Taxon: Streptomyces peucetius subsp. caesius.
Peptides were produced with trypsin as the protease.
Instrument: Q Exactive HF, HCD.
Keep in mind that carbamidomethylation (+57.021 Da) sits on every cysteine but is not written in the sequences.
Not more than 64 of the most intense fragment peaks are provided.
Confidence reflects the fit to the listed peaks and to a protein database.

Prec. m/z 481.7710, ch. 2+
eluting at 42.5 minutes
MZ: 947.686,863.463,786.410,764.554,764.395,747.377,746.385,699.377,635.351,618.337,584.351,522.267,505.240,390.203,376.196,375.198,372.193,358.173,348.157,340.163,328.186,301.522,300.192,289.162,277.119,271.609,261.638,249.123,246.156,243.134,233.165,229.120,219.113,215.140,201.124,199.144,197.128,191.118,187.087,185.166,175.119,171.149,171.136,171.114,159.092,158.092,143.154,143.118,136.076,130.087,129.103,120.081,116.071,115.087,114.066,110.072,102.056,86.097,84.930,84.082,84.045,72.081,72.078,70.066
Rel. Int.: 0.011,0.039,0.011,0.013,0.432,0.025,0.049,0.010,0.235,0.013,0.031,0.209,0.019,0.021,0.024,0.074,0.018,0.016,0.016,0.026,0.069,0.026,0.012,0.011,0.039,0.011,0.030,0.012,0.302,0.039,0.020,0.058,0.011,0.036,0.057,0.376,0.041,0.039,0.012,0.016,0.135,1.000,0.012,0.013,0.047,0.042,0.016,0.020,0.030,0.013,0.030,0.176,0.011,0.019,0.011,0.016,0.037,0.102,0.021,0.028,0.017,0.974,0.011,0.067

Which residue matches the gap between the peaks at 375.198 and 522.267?
For a gap of 147.069, the match is phenylalanine (F), with residue mass 147.068.

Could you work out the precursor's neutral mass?
Result 961.527 Da; calc: (m/z − 1.00728) × 2.

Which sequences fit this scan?
VVELFEAR
Match confidence: secure
Runners-up: none close

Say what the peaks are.
175.119	y1
246.156	y2
375.198	y3
522.267	y4
261.638	y4^2
635.351	y5
764.395	y6
863.463	y7
199.144	b2
328.186	b3
158.092	y1-NH3
358.173	y3-NH3
505.240	y4-NH3
746.385	y6-H2O
699.377	b6-H2O
171.149	a2
300.192	a3
201.124	VE-CO internal
215.140	EL-CO internal
229.120	VE internal
243.134	EL internal
249.123	FE-CO internal
277.119	FE internal
348.157	FEA internal
372.193	ELF-H2O internal
390.203	ELF internal
72.081	immonium V
84.045	immonium E-H2O
86.097	immonium L/I
102.056	immonium E
120.081	immonium F

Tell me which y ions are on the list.
y1, y2, y3, y4, y5, y6 and y7.

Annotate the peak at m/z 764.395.
The ion y6 accounts for m/z 764.395: the last 6 residues (ELFEAR), charge 1+.

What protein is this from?
DNA-directed RNA polymerase subunit beta' (rpoC, A0ABY6I9X6), residues 1026 to 1033.